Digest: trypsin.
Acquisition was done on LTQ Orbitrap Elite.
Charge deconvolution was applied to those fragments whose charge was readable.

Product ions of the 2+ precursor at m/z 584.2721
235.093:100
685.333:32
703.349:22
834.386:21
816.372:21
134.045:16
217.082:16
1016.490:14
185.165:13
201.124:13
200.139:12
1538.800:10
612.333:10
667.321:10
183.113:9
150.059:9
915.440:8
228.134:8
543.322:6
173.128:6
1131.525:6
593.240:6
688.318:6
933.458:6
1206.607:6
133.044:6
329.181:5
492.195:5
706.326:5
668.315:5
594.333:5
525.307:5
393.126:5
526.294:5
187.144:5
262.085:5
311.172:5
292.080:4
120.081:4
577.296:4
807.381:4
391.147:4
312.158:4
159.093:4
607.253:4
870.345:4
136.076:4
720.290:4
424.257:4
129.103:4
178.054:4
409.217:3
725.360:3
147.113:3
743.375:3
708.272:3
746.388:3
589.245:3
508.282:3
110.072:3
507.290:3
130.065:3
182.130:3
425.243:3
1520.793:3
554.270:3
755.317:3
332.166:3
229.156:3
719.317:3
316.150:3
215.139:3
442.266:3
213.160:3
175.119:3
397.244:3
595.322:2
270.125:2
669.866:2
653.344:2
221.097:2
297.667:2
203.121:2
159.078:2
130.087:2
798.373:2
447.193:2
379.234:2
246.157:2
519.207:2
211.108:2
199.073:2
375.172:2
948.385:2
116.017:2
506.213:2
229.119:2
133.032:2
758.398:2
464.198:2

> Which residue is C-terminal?
Aspartate, D.

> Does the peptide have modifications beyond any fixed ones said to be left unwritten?
Yes, report carbamidomethylation on C6.

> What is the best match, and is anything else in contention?
QVTLTC[Carbamidomethyl]MVTD, confident

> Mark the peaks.
  134.045 y1
  235.093 y2
  228.134 b2
  329.181 b3
  442.266 b4
  703.349 b6
  834.386 b7
  933.458 b8
  217.082 y2-H2O
  316.150 y3-H2O
  447.193 y4-H2O
  708.272 y6-H2O
  211.108 b2-NH3
  311.172 b3-H2O
  312.158 b3-NH3
  424.257 b4-H2O
  425.243 b4-NH3
  525.307 b5-H2O
  685.333 b6-H2O
  816.372 b7-H2O
  915.440 b8-H2O
  1016.490 b9-H2O
  200.139 a2
  173.128 internal VT-CO
  183.113 internal VT-H2O
  187.144 internal TL-CO
  201.124 internal VT
  215.139 internal TL
  262.085 internal TC[Carbamidomethyl]
  292.080 internal C[Carbamidomethyl]M
  332.166 internal MVT
  375.172 internal LTC[Carbamidomethyl]
  391.147 internal C[Carbamidomethyl]MV
  393.126 internal TC[Carbamidomethyl]M
  492.195 internal TC[Carbamidomethyl]MV
  506.213 internal LTC[Carbamidomethyl]M
  133.044 immonium C(cam)

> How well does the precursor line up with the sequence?
A theoretical m/z of 584.2728 puts the error at -1.3 ppm.

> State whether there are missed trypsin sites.
It has none.